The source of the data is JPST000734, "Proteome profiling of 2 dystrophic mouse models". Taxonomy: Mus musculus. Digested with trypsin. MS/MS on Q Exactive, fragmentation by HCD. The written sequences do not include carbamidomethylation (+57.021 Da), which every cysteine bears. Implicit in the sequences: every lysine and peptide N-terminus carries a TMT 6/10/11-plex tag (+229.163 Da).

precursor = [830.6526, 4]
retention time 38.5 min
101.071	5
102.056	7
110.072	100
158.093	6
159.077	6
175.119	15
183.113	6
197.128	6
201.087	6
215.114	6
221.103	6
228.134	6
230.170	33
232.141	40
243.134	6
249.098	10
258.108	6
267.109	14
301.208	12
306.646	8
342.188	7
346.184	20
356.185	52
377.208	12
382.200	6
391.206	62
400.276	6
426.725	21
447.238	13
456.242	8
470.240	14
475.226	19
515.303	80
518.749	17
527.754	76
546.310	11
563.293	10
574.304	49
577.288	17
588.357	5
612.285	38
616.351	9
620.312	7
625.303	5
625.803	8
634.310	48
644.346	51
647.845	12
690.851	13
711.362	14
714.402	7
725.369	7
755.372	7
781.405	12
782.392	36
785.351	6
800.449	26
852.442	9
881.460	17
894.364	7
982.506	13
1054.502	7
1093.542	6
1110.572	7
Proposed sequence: AVDEHASDVNLETGAELNDQTVGIHENGR
Reliability: 99%
Modified residues: only the fixed ones
Molecular formula: C134[13C]4H220N41[15N]O53
Theoretical neutral mass: 3318.5915 Da
Precursor error: -3.1 ppm
Measured neutral mass: 3318.581 Da
Peaks accounted for: {"immonium H": 110.072, "b3": 515.303, "b8++": 527.754, "b5++": 391.206, "b4": 644.346, "b10++": 634.310, "y2": 232.141, "y5": 612.285, "y7": 782.392, "intact tag": 230.170, "b6++": 426.725, "y3": 346.184, "y4": 475.226, "y8": 881.460, "b8-H2O++": 518.749, "b9++": 577.288, "y1": 175.119, "internal EH": 267.109, "b7++": 470.240, "y9": 982.506, "b11++": 690.851, "b5": 781.405, "b1": 301.208, "internal EH-H2O": 249.098, "a4": 616.351, "b6": 852.442, "b10-NH3++": 625.803, "y5++": 306.646, "y6": 725.369, "b12++": 755.372, "b8": 1054.502, "y10": 1110.572, "immonium E": 102.056, "y10-NH3": 1093.542, "b5-H2O++": 382.200, "b2": 400.276, "internal LE": 243.134, "internal GAE": 258.108, "internal NL": 228.134, "y2-NH3": 215.114, "internal AS": 159.077, "y1-NH3": 158.093, "internal AE": 201.087, "b10-H2O++": 625.303, "immonium Q": 101.071}